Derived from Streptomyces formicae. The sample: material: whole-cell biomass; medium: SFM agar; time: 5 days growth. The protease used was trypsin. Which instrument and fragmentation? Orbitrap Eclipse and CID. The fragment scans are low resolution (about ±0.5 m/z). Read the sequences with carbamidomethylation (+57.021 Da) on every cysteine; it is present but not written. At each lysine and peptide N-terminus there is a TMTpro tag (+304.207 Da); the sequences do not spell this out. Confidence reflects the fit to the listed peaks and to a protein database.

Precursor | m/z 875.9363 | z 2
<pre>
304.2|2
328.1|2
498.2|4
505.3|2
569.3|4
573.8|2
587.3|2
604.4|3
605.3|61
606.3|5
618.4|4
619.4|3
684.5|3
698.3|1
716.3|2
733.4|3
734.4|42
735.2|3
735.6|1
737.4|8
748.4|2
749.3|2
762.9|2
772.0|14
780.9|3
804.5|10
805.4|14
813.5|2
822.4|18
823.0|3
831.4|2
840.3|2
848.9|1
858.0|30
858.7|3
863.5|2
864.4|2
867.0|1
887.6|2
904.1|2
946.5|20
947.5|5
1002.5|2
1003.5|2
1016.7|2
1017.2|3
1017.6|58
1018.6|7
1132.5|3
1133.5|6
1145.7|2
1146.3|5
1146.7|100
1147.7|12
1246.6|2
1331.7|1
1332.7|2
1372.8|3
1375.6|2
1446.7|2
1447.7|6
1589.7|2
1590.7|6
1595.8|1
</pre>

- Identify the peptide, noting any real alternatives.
  DLAEAAAAEPETSTA
ID confidence: very high, 99%

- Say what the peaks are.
  y6 (605.3), y7 (734.4), y8 (805.4), b3 (604.4), b4 (733.4), b5 (804.5), b7 (946.5), b8 (1017.6), b9 (1146.7), b11 (1372.8), y7-H2O (716.3), a2 (505.3), y6 iso1 (606.3), y7 iso1 (735.2)

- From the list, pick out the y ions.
  y6, y7 and y8.

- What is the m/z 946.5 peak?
  Ion b7 is the peak at m/z 946.5: the first 7 residues (DLAEAAA), charge 1+.

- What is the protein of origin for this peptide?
  S-adenosylhomocysteine deaminase, Methylthioadenosine deaminase (KY5_1475, A0A291Q4R5), residues 437 to 451.

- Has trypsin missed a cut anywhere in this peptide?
  None present.